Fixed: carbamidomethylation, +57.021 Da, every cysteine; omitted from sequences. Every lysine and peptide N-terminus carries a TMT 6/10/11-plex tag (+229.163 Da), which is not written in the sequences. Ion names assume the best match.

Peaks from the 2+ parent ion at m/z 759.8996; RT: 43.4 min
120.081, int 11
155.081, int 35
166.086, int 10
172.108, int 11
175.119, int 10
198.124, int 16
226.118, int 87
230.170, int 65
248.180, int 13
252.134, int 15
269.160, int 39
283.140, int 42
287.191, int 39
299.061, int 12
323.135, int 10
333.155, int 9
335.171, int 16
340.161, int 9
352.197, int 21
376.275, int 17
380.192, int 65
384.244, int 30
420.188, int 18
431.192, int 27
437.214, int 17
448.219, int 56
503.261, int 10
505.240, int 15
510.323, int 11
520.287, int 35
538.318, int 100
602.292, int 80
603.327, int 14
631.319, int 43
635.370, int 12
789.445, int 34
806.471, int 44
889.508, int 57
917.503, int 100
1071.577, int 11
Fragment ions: 120.081 [imm F], 155.081 [internal PG], 166.086 [y1+], 198.124 [internal QP-CO], 226.118 [internal QP], 230.170 [tag ion], 252.134 [internal PPG], 283.140 [internal PGQ], 287.191 [b1+], 333.155 [y3-H2O+], 340.161 [internal GQPG], 380.192 [internal PPGQ], 384.244 [b2+], 431.192 [y4-NH3+], 437.214 [internal PGQPG], 448.219 [y4+], 503.261 [internal PPGPPG], 505.240 [y5+], 510.323 [a4+], 538.318 [b4+], 602.292 [y6+], 635.370 [b5+], 789.445 [b7+], 889.508 [a8+], 917.503 [b8+], 1071.577 [b10+]
Assignment: GPPGPPGQPGPQGF, almost certain
Modified residues: only the fixed ones; Formula: C67[13C]4H104N17[15N]O19; Monoisotopic mass: 1517.7830 Da; Bond coverage: 9 of 13; Source protein: Type I collagen (A0A3G1ZIU1); Order not shown by the fragments: P3-G4, P6-G7, P11-G13

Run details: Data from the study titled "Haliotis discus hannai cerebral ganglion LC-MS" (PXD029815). Sampled organism(s): Haliotis discus hannai. The sample: run type: fraction series; material: cerebral ganglion; time of day: 00:00 (group D) and 12:00 (group L) mixed in TMT set. Protein cleavage by trypsin. Spectra from LTQ FT, fragmentation method HCD.